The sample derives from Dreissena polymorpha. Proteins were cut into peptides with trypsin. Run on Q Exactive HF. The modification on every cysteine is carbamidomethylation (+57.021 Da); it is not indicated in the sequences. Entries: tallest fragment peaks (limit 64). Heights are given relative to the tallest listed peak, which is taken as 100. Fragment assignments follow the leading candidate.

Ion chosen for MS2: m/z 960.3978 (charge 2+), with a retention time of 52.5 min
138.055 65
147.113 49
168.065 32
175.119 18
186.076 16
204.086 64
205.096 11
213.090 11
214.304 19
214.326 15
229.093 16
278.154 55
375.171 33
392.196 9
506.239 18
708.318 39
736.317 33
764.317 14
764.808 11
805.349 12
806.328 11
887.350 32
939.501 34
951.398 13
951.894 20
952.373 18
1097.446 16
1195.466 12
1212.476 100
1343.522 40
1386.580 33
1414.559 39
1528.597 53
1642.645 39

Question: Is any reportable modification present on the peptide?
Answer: No modifications to list.

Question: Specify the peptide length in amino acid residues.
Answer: The peptide has 16 residues.

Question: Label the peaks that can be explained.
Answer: 147.11: y1; 278.15: y2; 392.20: y3; 506.24: y4; 708.32: y6; 736.32: y12^2+; 205.10: b2; 805.35: b7; 1097.45: b9; 1212.48: b10; 1343.52: b11; 1414.56: b12; 1528.60: b13; 764.81: b13^2+; 1642.65: b14; 887.35: b15^2+; 375.17: y3-NH3; 806.33: y7-NH3; 1195.47: b10-NH3; 951.40: p-H2O^2+; 951.89: p-NH3^2+; 229.09: NN internal

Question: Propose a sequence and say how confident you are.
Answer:
1) FGEDAERYEDMANNMK (99%)

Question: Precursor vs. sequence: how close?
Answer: The error is -0.8 ppm relative to the theoretical m/z of 960.3986.

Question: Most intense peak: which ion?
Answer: The identity of the m/z 1212.476 peak is b10: the first 10 residues (FGEDAERYED), charge 1+.

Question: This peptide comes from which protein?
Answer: 14-3-3 domain-containing protein (DPMN_086258, A0A9D3YH81), residues 13 to 28.